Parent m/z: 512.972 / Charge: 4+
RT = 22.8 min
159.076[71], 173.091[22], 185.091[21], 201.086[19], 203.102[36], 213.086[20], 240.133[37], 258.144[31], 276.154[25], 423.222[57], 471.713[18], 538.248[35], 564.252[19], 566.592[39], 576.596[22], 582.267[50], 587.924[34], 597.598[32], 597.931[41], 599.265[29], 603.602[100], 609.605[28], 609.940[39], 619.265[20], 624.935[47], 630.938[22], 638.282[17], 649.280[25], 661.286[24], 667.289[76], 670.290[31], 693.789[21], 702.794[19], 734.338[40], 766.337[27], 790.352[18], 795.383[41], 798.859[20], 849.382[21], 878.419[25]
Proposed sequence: SAETEKEM(+15.99)ANM(+15.99)KEDFEK, very strong, 99%
PTMs: oxidation on M8 and oxidation on M11 | Protein: Myosin-4 (Myh4, Q5SX39) | Observed mass: 2047.859 Da | Order not fixed by the main ion series: S1-A2, T4-E5, K6-M8, A9-N10, E16-K17
Fragment assignments: b2 159.076, y2-H2O 258.144, y2 276.154, y3 423.222, y7(2+) 471.713, y4 538.248, y9(2+) 564.252, y14(3+) 587.924, y15(3+) 630.938, y5-H2O 649.280, y5 667.289, y12-CH4SO(2+) 734.338, y12(2+) 766.337, y6 795.383, y7-CH4SO 878.419

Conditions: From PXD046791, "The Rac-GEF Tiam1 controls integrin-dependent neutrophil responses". The sample was taken from Mus musculus. Conditions of this sample: material: neutrophils; treatment: fMLP; bait GST-Rac1-G15A; extract: GST-Rac1-G15A pull-down, high-pH reversed-phase fractions. The digesting enzyme was trypsin. Mass spectrometer Orbitrap Fusion Lumos, fragmentation HCD.